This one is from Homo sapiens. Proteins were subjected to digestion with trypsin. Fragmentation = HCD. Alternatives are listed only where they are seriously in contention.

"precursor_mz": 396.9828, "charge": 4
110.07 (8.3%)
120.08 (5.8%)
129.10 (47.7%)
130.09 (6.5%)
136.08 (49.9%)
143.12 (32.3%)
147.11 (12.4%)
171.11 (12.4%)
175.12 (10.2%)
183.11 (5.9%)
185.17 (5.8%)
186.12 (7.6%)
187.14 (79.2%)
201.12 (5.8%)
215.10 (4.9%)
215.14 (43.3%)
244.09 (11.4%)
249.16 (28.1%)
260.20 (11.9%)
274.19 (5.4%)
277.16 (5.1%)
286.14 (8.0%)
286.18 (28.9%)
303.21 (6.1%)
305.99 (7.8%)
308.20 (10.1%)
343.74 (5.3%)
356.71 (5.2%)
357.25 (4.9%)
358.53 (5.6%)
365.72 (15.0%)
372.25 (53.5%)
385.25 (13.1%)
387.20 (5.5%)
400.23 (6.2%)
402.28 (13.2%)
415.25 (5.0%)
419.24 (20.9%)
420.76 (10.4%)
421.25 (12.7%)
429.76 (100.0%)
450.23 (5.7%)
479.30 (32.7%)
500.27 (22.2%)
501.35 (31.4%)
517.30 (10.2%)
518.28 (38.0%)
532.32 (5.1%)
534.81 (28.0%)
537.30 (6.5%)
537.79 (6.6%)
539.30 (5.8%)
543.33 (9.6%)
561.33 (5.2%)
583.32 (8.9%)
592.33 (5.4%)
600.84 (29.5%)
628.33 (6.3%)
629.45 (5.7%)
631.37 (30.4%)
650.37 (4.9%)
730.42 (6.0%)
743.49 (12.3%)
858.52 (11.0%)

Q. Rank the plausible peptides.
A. TLAVDQVN(+0.98)GGKVVRK
Confidence in the match: high

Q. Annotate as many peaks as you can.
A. 129.10 (y1-H2O), 130.09 (y1-NH3), 143.12 (internal AV-CO), 147.11 (y1), 171.11 (internal AV), 186.12 (internal GK), 187.14 (a2), 215.10 (internal VD), 215.14 (b2), 244.09 (internal DQ), 286.14 (internal AVD), 286.18 (b3), 303.21 (y2), 343.74 (y6²⁺), 357.25 (a4), 372.25 (y7²⁺), 385.25 (b4), 402.28 (y3), 421.25 (y8-NH3²⁺), 429.76 (y8²⁺), 479.30 (y9²⁺), 500.27 (b5), 501.35 (y4), 534.81 (y10-NH3²⁺), 543.33 (y10²⁺), 583.32 (b12-H2O²⁺), 600.84 (y11²⁺), 628.33 (b6), 629.45 (y5), 650.37 (y12²⁺), 743.49 (y7), 858.52 (y8)

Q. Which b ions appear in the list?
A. b2, b3, b4, b5 and b6.

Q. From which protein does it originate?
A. Coiled-coil domain-containing protein 92 (CCDC92, Q53HC0), residues 309 to 323.

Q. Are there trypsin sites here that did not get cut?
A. Yes, 2: after K11 and R14.

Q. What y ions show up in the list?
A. y1, y2, y3, y4, y5, y6, y7, y8, y9, y10, y11 and y12.